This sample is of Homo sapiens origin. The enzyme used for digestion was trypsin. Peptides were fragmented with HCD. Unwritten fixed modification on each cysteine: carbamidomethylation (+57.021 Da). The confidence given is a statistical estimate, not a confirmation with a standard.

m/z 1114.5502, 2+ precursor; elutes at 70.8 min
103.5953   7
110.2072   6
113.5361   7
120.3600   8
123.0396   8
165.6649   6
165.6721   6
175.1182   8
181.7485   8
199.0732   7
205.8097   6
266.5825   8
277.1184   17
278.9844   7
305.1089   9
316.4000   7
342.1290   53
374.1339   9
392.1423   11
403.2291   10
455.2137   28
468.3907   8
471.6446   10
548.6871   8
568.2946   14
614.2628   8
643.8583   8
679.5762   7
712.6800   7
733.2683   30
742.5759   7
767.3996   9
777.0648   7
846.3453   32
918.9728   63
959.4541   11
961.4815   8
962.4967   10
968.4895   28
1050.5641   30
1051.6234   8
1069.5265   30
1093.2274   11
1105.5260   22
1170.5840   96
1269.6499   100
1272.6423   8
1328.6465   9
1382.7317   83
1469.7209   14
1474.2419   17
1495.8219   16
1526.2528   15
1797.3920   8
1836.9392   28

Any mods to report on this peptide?
Yes. On the peptide: acetylation on the N-terminus.

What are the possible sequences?
(ac)-DFSPEDIIVTTSNNHIEVR
Confidence: very high, 99%
Not ruled out: none in contention

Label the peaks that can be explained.
ion	m/z
y1	175.12
a2	277.12
b2	305.11
internal PED	342.13
b3-H2O	374.13
b3	392.14
y3	403.23
internal PEDI	455.21
internal PEDII	568.29
b6	733.27
b7	846.35
y16 2+	918.97
y17 2+	962.50
y8	968.49
y9	1069.53
parent-H2O 2+	1105.53
y10	1170.58
y11	1269.65
y12	1382.73
y13	1495.82
y16	1836.94

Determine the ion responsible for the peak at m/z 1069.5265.
m/z 1069.5265, ion y9, the last 9 residues (TSNNHIEVR), charge 1+.

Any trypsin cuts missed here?
No, none.